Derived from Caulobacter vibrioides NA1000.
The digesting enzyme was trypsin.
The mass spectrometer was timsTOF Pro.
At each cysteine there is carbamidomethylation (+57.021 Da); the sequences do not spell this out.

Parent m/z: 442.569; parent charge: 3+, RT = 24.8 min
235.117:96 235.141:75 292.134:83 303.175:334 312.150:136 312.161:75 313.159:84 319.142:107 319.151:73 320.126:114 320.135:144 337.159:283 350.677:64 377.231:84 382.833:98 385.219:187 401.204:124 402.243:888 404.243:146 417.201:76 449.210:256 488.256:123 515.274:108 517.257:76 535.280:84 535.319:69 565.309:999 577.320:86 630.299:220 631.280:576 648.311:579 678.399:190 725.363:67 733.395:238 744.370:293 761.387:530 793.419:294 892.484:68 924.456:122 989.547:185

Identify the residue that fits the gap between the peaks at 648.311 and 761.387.
A difference of 113.076 is observed; it matches leucine or isoleucine (L/I), residue mass 113.084.

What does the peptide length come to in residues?
Its length is 12 residues.

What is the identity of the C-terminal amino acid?
Arginine, R.

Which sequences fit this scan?
QAHPVDLYVGAR, 0.99

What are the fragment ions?
235.117 → internal HP
303.175 → y3
319.151 → b3-H2O
320.135 → b3-NH3
337.159 → b3
385.219 → y4-NH3
402.243 → y4
449.210 → internal HPVD
515.274 → b5-H2O
565.309 → y5
630.299 → b6-H2O
631.280 → b6-NH3
648.311 → b6
678.399 → y6
733.395 → a7
744.370 → b7-NH3
761.387 → b7
793.419 → y7
892.484 → y8
924.456 → b8
989.547 → y9